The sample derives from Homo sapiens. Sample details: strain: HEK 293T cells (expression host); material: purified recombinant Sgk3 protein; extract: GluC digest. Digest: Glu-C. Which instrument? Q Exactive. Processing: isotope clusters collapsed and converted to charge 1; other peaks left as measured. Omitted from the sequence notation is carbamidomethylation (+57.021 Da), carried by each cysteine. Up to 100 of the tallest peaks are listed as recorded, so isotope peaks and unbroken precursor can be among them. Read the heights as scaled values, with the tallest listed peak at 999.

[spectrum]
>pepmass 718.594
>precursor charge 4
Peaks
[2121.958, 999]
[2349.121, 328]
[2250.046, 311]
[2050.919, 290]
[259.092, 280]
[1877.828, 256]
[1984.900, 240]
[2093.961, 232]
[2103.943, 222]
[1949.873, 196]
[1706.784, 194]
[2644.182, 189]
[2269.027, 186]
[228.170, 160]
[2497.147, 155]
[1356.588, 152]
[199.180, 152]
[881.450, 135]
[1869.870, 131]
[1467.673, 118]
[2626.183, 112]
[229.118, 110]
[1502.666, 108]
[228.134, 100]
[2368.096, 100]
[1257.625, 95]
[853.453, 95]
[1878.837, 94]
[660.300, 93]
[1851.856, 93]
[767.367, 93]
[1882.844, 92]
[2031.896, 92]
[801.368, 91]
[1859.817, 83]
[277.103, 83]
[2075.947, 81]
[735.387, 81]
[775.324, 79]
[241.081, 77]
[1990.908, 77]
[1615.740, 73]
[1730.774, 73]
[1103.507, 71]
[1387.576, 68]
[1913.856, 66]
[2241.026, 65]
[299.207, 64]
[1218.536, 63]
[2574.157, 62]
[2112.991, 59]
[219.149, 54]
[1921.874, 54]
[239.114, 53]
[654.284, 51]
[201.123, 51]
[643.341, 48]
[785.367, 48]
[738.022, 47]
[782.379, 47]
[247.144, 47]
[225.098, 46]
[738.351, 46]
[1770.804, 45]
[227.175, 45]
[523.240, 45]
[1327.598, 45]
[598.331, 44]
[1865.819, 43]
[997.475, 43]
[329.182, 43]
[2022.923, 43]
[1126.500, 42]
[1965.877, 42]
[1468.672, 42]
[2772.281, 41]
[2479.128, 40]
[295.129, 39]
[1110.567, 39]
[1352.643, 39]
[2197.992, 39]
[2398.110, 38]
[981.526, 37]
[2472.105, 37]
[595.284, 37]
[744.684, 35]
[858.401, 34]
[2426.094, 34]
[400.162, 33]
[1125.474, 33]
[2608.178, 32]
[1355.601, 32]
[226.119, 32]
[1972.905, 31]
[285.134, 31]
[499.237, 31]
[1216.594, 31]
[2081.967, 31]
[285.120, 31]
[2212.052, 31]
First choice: VKATAGDTHLGGEDFDNRLVN(deam)HFVEE [98%]
Modifications: deamidation on N21
Chemical formula: C124H187N35O44
Bond coverage: 13 of 25
Source protein: Heat shock 70 kDa protein 1A (HSPA1A, P0DMV8)
Protein's organism: Homo sapiens
Order not shown by the fragments: A5-D7, T8-H9, G11-D14, F15-D16, N17-V20, F23-V24
Interpreted peaks:
b22	2349.121
y2-H2O	259.092
y16	1877.828
y24	2644.182
b2	228.170
b9	881.450
y24-H2O	2626.183
internal-LGG	228.134
y10	1257.625
a9	853.453
y16 iso1	1878.837
y5	660.300
y16-H2O	1859.817
y2	277.103
y6	775.324
y17	1990.908
b3	299.207
b7	643.341
b21^3+	738.022
b21^3+ iso1	738.351
y4	523.240
y25	2772.281
b14	1352.643
y22	2472.105
internal-N(deam)HF	400.162
y17-H2O	1972.905
b21	2212.052